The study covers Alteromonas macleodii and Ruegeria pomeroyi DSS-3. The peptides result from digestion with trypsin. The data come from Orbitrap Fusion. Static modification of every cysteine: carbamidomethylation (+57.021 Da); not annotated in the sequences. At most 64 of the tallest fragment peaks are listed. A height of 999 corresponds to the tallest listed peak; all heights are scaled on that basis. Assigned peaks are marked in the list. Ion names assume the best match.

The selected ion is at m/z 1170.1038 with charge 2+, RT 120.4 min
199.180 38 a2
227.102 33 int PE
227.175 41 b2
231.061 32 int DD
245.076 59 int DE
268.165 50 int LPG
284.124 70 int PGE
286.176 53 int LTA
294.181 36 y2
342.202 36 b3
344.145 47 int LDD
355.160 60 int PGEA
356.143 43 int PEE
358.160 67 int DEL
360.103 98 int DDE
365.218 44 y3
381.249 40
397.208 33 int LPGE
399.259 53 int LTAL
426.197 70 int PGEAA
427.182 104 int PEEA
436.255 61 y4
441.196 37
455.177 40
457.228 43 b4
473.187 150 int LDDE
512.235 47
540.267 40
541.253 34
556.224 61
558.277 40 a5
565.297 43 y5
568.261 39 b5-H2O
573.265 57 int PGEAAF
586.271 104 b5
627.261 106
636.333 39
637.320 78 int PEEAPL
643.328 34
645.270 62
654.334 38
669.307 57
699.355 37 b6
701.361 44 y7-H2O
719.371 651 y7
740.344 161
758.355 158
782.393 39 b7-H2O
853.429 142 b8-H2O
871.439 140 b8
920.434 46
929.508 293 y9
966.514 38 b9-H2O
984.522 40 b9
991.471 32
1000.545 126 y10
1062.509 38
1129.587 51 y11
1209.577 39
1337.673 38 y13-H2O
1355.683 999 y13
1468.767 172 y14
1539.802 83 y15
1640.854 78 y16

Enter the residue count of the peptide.
The peptide has 22 residues.

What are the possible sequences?
- LLDDELTALPEEAPLPGEAAFK, probability 99%

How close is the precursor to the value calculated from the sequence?
Using the theoretical m/z of 1170.1045, one obtains an error of -0.6 ppm.

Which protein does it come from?
Alanine--tRNA ligase (alaS, Q5LRU1, Ruegeria pomeroyi), residues 368 to 389.

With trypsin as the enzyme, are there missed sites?
Count: 0.